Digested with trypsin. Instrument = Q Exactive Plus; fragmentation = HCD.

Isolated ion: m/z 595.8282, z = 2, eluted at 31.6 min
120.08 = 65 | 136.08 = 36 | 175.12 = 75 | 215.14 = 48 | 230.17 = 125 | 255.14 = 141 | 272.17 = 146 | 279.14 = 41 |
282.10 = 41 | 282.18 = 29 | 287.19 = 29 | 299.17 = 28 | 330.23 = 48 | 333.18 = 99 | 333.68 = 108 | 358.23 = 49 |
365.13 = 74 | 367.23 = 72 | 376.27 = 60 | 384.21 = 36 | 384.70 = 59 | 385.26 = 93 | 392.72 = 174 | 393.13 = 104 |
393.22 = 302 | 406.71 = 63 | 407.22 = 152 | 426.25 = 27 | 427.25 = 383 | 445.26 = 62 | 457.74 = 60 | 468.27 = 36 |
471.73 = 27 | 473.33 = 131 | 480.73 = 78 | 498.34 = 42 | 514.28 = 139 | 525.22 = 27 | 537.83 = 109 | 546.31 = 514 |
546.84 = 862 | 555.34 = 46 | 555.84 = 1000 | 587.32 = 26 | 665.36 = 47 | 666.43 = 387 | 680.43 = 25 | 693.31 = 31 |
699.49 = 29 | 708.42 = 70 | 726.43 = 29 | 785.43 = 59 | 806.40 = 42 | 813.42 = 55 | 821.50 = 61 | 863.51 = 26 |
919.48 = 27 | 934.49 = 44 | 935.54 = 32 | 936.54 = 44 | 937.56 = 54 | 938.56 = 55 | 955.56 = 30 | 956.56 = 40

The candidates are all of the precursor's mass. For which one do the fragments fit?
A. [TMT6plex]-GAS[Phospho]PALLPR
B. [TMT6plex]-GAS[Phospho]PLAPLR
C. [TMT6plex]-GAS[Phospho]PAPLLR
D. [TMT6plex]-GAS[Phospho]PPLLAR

Choice A, [TMT6plex]-GAS[Phospho]PALLPR. A count of matched b and y ions gives 11 for A, 7 for B, 7 for C and 5 for D.

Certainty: near certain
Annotation:
175.12  y1
272.17  y2
385.26  y3
498.34  y4
666.43  y6
287.19  b1
358.23  b2
525.22  b3
693.31  b5
806.40  b6
919.48  b7
255.14  y2-NH3
427.25  b3-H3PO4
708.42  b6-H3PO4
821.50  b7-H3PO4
330.23  a2
546.84  precursor-H3PO4^2+
282.18  int PAL
230.17  cleaved tag